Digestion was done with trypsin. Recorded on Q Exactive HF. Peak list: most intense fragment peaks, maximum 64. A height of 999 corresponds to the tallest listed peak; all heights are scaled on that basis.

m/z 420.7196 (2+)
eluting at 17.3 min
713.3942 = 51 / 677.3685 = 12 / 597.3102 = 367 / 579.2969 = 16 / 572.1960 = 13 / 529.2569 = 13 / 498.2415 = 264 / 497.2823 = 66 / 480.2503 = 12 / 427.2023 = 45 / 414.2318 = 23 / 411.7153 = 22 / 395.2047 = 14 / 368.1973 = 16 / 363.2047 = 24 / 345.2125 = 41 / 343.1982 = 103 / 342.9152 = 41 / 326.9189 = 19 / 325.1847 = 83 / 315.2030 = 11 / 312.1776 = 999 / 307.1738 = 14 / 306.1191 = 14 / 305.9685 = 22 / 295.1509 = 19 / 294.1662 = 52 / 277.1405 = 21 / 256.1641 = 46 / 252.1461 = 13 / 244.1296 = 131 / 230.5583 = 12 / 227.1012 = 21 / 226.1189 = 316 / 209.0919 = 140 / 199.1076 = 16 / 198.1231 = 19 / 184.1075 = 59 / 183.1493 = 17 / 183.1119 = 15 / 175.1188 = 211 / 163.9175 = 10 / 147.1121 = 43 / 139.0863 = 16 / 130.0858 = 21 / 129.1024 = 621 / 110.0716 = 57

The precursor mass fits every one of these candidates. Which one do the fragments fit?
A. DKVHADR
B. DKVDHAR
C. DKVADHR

Answer: C
Compare the matched b and y ions: 7 for A, 6 for B and 10 for C.

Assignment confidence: 99%
What each peak is: 175.1188 = y1 | 312.1776 = y2 | 427.2023 = y3 | 498.2415 = y4 | 597.3102 = y5 | 363.2047 = y6^2 | 244.1296 = b2 | 343.1982 = b3 | 414.2318 = b4 | 529.2569 = b5 | 294.1662 = y2-18 | 295.1509 = y2-17 | 579.2969 = y5-18 | 226.1189 = b2-18 | 227.1012 = b2-17 | 325.1847 = b3-18 | 199.1076 = b4-17^2 | 315.2030 = a3 | 411.7153 = precursor-18^2 | 110.0716 = immonium H